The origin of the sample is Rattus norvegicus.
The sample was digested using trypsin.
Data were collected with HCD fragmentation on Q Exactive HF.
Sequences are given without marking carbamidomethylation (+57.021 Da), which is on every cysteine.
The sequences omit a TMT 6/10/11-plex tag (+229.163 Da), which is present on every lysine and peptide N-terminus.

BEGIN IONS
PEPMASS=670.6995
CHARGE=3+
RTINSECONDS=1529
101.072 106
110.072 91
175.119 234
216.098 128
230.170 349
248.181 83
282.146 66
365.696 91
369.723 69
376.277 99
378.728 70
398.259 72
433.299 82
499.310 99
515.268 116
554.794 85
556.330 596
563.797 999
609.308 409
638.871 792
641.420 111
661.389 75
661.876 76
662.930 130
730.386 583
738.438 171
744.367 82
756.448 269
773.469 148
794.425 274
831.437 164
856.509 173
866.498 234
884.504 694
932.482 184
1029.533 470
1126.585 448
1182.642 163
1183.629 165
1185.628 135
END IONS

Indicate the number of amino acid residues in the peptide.
18 residues.

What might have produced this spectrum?
- PATGISQPPTTPTGQATR (0.99)

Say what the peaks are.
- y(11)++, 563.797
- b(7)+, 884.504
- b(4)+, 556.330
- y(7)+, 730.386
- y(10)+, 1029.533
- y(11)+, 1126.585
- whole tag, 230.170
- b(6)+, 756.448
- y(1)+, 175.119
- b(7)-H2O+, 866.498
- y(9)+, 932.482
- a(7)+, 856.509
- b(6)-H2O+, 738.438
- y(8)+, 831.437
- int. SQ, 216.098
- y(10)++, 515.268
- imm. Q, 101.072
- b(3)+, 499.310
- y(7)++, 365.696
- y(11)-H2O++, 554.794
- b(2)+, 398.259

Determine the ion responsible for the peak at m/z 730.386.
The ion y(7)+ gives the peak at m/z 730.386; it corresponds to the last 7 residues (PTGQATR), charge 1+.

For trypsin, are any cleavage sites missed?
It has none.